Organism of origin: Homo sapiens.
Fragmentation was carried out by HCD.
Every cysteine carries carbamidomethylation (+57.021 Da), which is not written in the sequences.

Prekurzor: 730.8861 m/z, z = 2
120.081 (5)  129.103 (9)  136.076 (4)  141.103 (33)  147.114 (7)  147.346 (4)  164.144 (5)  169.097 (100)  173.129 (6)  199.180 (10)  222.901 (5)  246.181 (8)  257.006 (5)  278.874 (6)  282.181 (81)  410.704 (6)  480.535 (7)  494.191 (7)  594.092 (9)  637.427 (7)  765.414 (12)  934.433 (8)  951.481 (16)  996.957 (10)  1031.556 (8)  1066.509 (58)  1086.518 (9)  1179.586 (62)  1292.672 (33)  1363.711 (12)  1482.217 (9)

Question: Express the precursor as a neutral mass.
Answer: 1459.758 Da, from (m/z − 1.00728) × 2.

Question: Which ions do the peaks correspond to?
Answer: 147.114 y1 +K, 246.181 y2 +V, 765.414 y6, 951.481 y8 +GE, 1066.509 y9 +D, 1179.586 y10 +I, 1292.672 y11 +I, 1363.711 y12 +A, 169.097 b2 +PA, 282.181 b3 +I, 129.103 y1-H2O, 141.103 a2, 136.076 imm Y

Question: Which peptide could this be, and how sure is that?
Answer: PAIIDGELYNEVK
Reliability: 0.99
Other possibilities: n/a

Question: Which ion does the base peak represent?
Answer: The signal at m/z 169.097 is annotated b2: the first 2 residues (PA), charge 1+.